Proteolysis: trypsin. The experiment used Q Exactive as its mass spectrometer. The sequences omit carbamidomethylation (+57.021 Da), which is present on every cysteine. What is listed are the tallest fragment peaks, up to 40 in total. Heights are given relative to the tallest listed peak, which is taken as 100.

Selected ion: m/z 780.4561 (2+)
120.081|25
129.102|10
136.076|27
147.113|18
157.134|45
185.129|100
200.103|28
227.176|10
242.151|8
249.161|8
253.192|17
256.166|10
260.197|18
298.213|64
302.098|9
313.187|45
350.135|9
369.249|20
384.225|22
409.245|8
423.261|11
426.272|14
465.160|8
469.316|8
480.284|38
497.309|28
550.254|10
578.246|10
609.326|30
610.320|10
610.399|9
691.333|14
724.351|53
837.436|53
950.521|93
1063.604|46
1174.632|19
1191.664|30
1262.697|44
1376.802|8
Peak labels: 185.129 b2 | 950.521 y8 | 298.213 b3 | 837.436 y7 | 724.351 y6 | 1063.604 y9 | 313.187 int IAQ | 157.134 a2 | 1262.697 y11 | 480.284 y4 | 609.326 y5 | 1191.664 y10 | 497.309 b5 | 200.103 int AQ | 136.076 Y immonium | 384.225 int AIAQ | 369.249 b4 | 1174.632 y10-NH3 | 147.113 y1 | 260.197 y2 | 426.272 int IAQI | 423.261 y3 | 256.166 int AIA | 227.176 int IL | 129.102 y1-H2O | 610.399 b6 | 350.135 int EGY | 302.098 int DEG | 469.316 a5 | 465.160 int DEGY | 242.151 int QI
Likeliest peptide: LAIAQILLDEGYIK
Certainty: 0.99
Competing matches: n/a
Modified residues: none; Theoretical neutral mass: 1558.8970 Da; Mass error: +0.4 ppm; Neutral mass: 1558.898 Da